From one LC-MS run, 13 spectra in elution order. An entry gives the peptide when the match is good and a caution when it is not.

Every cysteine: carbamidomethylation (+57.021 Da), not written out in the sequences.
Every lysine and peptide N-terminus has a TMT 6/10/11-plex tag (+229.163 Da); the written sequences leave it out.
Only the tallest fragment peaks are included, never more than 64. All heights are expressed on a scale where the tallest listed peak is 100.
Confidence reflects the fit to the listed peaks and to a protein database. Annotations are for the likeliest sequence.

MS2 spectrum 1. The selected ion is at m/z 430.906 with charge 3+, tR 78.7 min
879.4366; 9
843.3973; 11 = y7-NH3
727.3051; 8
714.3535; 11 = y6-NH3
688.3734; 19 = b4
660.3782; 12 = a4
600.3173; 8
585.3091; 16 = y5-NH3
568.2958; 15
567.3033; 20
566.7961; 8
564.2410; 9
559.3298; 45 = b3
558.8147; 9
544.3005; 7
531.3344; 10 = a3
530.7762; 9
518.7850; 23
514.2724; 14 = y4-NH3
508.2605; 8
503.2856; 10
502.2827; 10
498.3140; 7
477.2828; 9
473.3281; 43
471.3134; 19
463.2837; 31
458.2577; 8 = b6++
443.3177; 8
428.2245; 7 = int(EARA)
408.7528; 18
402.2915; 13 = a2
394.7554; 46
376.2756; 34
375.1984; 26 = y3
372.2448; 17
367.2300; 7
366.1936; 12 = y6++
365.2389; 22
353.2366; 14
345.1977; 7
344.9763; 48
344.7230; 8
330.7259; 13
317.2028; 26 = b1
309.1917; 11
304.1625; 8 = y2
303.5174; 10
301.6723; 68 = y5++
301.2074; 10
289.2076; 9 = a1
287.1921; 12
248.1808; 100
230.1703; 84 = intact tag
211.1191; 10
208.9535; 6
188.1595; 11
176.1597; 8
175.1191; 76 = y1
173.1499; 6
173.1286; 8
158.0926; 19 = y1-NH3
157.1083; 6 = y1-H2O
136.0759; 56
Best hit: SLEEARAER selected as M+1
Posterior probability: 0.99
Other candidates: none in contention
Protein: Homer protein homolog 3 (HOMER3, Q9NSC5)

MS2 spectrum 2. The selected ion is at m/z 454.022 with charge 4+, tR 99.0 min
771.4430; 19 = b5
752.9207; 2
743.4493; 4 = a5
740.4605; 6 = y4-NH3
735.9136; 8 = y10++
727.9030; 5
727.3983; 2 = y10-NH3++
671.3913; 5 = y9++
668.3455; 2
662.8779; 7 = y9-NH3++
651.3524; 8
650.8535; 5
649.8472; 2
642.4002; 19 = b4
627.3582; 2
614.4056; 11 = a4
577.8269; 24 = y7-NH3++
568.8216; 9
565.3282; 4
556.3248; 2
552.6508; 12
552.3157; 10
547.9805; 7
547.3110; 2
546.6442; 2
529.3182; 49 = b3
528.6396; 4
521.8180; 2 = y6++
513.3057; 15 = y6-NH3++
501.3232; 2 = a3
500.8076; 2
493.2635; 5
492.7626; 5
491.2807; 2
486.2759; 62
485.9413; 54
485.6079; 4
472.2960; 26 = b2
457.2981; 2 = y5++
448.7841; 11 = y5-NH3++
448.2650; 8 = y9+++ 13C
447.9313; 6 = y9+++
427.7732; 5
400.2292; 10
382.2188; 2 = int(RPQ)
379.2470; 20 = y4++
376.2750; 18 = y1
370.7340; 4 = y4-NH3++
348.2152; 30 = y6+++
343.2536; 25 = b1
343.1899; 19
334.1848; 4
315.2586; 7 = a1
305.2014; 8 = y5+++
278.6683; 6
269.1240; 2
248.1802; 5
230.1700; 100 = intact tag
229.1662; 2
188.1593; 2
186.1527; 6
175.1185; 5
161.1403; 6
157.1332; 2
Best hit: LEGLEERPQRK
Posterior probability: 0.99
Other candidates: none in contention
Protein: Proteasome subunit alpha type-1 (PSMA1, P25786)

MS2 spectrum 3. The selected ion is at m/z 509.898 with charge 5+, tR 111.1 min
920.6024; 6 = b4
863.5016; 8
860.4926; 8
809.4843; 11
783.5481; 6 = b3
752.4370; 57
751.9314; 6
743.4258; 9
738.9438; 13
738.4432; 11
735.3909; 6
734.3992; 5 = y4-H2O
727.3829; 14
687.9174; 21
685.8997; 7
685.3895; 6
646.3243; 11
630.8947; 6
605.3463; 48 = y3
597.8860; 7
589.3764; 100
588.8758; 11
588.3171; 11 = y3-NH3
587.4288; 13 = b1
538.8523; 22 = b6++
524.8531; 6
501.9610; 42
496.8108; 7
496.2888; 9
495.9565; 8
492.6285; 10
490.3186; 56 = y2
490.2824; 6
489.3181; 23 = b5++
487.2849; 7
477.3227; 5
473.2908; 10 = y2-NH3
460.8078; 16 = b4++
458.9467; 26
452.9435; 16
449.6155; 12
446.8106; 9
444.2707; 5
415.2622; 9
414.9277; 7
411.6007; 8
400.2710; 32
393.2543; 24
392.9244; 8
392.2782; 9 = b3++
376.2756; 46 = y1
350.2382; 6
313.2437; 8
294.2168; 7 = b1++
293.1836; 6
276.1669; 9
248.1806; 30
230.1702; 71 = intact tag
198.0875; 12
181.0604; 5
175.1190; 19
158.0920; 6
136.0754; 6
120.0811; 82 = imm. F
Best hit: KPVHGVM(ox)TNEIIFN(deam)NK
Posterior probability: 0.65
Other candidates: KPVHGVM(ox)TNEIIFNNK selected as M+1 (prob. 0.10); another sequence or form (prob. 0.25)

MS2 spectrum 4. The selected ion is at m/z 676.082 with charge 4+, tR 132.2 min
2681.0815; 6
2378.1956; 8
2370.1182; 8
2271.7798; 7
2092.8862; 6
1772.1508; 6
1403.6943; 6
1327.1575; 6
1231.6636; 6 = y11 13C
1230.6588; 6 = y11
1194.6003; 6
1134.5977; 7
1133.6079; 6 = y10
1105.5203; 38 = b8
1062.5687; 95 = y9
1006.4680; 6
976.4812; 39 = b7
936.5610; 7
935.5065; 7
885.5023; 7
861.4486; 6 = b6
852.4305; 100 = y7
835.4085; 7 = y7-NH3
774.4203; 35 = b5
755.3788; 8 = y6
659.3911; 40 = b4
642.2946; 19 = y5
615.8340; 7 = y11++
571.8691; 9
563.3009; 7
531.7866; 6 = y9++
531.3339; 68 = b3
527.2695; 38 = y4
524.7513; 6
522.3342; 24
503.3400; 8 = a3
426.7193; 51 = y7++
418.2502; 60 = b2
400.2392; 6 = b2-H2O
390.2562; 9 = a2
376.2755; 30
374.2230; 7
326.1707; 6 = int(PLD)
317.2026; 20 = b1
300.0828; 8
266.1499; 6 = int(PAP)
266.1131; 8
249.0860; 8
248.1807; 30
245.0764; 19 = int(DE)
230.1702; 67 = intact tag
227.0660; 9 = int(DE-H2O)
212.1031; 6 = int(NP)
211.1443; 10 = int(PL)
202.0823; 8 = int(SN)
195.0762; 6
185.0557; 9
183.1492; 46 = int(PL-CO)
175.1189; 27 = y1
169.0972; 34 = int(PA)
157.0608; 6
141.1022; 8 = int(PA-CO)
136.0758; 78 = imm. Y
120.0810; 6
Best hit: STLQDSDEYSNPAPLPLDQHSR selected as M+2
Posterior probability: 0.65
Other candidates: STLQDSDEYSN(deam)PAPLPLDQHSR selected as M+1 (prob. 0.30)
Protein: Leupaxin (LPXN, O60711)

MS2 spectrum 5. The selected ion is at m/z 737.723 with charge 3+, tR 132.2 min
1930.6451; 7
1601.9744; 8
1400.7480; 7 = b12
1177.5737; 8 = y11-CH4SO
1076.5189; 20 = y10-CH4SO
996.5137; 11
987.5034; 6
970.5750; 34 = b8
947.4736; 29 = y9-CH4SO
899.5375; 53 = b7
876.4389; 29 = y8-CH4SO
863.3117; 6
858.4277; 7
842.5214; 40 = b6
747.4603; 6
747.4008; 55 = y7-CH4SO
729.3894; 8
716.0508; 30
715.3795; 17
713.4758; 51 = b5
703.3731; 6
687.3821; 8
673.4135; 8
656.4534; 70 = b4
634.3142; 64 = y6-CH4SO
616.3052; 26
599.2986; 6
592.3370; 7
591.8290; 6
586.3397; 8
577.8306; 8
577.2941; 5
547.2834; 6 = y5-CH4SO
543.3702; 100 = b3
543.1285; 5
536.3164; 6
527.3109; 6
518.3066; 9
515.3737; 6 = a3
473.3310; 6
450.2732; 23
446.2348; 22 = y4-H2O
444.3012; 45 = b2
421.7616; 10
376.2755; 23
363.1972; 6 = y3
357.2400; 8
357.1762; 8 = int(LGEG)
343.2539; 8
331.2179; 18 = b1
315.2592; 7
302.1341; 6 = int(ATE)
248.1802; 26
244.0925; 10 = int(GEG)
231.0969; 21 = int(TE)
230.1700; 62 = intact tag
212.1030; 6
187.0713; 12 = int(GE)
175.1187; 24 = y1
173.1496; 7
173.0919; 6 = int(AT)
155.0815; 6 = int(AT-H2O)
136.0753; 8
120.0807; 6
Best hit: TLVLGEGATEAEISM(ox)TSTR
Posterior probability: 0.90
Other candidates: none in contention
Protein: Protein AMBP (AMBP, P02760)

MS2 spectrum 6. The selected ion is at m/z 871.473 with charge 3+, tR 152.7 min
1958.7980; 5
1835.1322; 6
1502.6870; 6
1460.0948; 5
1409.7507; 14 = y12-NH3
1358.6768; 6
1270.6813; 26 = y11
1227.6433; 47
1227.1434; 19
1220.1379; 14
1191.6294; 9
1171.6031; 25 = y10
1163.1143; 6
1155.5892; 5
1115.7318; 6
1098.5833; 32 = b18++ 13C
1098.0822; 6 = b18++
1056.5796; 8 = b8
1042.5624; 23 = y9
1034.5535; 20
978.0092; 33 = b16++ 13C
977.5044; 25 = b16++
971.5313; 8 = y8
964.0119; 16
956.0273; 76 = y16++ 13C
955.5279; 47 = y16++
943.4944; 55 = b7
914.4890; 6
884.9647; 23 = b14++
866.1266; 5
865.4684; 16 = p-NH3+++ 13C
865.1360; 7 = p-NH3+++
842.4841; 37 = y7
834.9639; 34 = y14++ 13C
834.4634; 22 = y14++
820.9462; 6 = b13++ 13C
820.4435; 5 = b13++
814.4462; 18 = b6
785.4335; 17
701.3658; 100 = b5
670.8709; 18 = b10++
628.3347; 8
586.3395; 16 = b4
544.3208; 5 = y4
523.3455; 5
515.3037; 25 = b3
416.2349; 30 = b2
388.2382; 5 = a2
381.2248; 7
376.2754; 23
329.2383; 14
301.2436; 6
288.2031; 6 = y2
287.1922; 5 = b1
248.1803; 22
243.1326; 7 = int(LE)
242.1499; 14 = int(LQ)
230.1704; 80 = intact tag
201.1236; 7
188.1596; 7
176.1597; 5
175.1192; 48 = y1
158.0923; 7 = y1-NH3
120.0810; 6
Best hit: GEVADLELQRVEAEGQLQQLR selected as M+2
Posterior probability: 0.99
Other candidates: none in contention
Protein: Rootletin (CROCC, Q5TZA2)

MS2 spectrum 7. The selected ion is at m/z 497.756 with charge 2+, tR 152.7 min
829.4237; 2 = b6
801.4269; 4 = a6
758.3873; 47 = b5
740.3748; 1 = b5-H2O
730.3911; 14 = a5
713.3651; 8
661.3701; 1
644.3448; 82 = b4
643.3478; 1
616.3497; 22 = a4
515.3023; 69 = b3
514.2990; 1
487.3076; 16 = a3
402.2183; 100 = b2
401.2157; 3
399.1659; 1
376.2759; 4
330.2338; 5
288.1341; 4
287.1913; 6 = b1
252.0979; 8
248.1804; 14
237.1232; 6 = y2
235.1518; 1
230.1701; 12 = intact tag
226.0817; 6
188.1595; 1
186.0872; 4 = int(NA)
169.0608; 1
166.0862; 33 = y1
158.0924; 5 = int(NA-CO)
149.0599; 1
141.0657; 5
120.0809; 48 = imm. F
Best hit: GDLENAF
Posterior probability: 0.99
Other candidates: none in contention

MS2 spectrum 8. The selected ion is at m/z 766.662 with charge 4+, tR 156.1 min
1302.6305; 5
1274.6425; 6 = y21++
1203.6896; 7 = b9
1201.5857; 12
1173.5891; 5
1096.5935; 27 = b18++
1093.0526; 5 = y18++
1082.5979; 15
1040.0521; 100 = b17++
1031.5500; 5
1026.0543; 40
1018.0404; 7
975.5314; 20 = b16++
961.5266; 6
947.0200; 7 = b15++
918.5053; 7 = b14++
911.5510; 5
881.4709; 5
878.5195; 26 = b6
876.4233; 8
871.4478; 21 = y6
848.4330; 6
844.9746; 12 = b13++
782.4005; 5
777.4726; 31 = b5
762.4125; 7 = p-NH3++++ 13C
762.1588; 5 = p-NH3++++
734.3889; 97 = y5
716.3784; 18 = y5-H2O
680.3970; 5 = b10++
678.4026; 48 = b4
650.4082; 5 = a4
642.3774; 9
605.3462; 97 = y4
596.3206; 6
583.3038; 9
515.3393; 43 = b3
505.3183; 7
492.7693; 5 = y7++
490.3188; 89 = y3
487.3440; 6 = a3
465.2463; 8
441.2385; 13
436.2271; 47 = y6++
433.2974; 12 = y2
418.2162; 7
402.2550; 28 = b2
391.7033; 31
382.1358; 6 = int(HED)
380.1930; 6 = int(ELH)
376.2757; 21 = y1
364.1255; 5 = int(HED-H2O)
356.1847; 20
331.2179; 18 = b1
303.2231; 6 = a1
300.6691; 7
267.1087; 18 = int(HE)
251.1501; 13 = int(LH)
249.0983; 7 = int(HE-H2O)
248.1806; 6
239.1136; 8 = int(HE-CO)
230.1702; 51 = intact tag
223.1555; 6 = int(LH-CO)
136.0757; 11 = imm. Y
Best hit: TALYVTPLDRVTEFGGELHEDGGK selected as M+1
Posterior probability: 0.99
Other candidates: none in contention
Protein: CGG triplet repeat-binding protein 1 (CGGBP1, Q9UFW8)

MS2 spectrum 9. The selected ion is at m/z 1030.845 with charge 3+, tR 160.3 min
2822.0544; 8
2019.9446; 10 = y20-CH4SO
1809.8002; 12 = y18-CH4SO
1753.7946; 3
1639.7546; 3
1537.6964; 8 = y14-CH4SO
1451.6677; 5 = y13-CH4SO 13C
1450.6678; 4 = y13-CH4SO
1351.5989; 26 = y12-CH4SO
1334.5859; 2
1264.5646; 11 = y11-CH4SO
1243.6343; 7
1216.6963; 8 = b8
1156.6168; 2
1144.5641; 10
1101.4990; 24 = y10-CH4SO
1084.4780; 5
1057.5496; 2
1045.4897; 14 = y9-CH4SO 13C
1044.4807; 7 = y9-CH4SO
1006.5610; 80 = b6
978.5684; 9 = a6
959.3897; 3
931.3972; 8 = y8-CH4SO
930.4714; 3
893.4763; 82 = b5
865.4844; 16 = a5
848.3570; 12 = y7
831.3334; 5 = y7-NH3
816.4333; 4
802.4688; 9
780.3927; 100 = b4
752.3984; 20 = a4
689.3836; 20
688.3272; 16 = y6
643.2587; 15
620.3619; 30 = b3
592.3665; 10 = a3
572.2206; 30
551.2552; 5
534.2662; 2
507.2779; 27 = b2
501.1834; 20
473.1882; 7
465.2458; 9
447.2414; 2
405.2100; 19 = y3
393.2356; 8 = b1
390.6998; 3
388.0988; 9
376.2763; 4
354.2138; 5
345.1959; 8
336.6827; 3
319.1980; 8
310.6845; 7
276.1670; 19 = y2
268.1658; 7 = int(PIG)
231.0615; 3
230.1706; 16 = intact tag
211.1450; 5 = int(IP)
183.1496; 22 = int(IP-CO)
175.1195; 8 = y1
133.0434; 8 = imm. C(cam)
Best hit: YNLCIIPIGGGTSVSYGLM(ox)CPADETR selected as M+1
Posterior probability: 0.90
Other candidates: none in contention
Protein: Alkyldihydroxyacetonephosphate synthase, peroxisomal (AGPS, O00116)

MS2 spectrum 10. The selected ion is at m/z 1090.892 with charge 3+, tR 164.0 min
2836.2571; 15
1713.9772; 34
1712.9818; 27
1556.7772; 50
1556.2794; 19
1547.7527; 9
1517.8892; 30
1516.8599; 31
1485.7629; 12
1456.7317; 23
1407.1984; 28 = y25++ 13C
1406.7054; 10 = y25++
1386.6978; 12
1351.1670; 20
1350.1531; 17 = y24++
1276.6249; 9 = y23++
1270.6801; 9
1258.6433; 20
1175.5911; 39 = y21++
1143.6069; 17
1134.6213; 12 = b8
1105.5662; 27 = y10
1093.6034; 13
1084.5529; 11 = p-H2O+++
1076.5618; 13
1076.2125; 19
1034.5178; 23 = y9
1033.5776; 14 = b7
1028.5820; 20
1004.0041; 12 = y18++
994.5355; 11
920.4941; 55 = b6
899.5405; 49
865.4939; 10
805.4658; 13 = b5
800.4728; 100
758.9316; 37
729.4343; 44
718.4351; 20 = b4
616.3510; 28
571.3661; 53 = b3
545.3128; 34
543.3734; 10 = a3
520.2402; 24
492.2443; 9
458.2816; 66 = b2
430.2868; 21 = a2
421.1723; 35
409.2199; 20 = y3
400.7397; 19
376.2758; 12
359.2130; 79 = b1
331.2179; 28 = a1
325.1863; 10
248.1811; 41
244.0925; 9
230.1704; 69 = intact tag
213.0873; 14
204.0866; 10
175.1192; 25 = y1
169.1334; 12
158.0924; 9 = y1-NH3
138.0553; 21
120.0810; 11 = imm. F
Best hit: EVIFSDITENSATVSWRAPTAQVESFR selected as M+1
Posterior probability: 0.99
Other candidates: none in contention
Protein: Tenascin (TNC, P24821)

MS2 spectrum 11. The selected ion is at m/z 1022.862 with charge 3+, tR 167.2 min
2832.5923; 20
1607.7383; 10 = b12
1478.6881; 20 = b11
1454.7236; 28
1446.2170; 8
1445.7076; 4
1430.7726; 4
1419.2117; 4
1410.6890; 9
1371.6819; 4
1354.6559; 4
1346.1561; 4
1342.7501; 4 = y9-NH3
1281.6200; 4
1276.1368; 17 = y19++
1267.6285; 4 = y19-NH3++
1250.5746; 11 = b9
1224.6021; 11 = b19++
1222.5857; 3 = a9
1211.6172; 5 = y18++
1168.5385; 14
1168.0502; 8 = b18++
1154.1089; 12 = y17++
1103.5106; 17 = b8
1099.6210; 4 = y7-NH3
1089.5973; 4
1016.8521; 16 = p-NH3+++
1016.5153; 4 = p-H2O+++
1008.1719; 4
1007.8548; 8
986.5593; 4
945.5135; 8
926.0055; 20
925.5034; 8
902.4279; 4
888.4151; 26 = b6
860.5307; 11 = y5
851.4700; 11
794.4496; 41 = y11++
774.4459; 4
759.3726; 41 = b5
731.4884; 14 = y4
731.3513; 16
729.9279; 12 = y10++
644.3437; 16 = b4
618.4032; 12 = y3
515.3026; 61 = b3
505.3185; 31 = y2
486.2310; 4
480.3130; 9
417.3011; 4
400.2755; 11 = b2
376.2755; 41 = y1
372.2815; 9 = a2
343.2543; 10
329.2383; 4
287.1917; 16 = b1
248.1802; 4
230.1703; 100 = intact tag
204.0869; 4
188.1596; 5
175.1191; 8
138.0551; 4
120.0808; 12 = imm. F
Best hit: GLDEDETNFLDEVSRQQELIEK selected as M+1
Posterior probability: 0.99
Other candidates: none in contention
Protein: PSME3-interacting protein (PSME3IP1, Q9GZU8)

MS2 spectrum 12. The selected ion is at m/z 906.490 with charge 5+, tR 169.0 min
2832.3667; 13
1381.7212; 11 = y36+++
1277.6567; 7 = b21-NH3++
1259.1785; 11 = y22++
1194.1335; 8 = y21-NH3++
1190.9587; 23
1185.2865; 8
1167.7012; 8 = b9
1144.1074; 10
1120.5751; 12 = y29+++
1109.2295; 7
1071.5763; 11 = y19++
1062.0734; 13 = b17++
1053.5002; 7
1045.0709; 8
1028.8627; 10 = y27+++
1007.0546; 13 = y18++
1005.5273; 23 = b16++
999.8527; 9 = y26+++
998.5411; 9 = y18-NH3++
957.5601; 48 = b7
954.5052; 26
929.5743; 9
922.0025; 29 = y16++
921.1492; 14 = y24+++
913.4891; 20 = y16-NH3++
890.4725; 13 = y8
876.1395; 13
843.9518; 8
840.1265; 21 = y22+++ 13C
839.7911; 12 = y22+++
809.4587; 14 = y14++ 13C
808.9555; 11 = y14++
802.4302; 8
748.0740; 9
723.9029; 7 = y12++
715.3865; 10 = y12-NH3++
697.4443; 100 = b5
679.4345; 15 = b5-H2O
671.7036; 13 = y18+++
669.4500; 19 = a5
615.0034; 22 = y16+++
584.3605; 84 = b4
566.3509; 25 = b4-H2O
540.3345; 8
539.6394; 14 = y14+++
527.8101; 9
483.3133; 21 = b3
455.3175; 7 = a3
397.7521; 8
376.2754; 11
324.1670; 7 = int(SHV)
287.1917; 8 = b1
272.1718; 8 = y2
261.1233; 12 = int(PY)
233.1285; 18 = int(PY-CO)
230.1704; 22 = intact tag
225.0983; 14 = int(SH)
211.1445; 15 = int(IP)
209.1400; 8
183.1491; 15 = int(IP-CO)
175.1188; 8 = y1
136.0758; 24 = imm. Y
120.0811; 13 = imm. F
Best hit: GPVTIPYPLFQSHVEDLYVEGLPEGIPFRRPSTYGIPR selected as M+2
Posterior probability: 0.99
Other candidates: none in contention
Protein: General transcription factor II-I (GTF2I, P78347)

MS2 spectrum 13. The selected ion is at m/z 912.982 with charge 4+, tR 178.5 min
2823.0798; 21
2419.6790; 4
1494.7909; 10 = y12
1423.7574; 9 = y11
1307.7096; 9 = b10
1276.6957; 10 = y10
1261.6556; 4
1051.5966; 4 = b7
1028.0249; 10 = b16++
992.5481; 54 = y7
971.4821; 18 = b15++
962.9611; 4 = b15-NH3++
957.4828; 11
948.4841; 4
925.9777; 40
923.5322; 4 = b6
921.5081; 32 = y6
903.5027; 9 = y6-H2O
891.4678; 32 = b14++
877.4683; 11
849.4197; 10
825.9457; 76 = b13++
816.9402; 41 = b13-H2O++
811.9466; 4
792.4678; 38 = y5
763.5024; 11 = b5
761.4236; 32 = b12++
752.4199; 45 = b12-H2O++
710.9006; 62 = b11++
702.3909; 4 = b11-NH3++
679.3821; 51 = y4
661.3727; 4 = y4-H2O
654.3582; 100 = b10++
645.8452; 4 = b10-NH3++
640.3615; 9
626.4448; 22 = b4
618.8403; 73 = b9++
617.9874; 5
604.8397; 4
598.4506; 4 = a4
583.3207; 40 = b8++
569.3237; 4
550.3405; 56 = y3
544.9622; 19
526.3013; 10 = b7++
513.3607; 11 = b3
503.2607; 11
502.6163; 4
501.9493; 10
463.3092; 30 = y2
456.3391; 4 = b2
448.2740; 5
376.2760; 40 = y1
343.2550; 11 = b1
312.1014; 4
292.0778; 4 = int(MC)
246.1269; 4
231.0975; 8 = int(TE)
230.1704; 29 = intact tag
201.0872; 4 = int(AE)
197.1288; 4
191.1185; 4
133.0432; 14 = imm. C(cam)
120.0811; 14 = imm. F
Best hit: LLGIHCQNAALTEMCLVAFGNLAELESSK selected as M+1
Posterior probability: 0.99
Other candidates: none in contention
Protein: Rap1 GTPase-GDP dissociation stimulator 1 (RAP1GDS1, P52306)

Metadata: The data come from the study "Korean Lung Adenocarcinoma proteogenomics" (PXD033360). Sampled organism(s): Homo sapiens. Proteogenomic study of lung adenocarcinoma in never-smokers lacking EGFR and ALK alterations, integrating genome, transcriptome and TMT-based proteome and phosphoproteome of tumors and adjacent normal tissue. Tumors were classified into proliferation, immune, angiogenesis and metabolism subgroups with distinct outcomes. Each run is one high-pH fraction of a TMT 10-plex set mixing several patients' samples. Experimental condition: material: lung tissue; clinical group: never-smoker lung adenocarcinoma without EGFR or ALK alteration; extract: tryptic peptides, high-pH reversed-phase fraction, global proteome; fraction: 16. The digest was prepared with trypsin. Spectra from Q Exactive, fragmentation method HCD.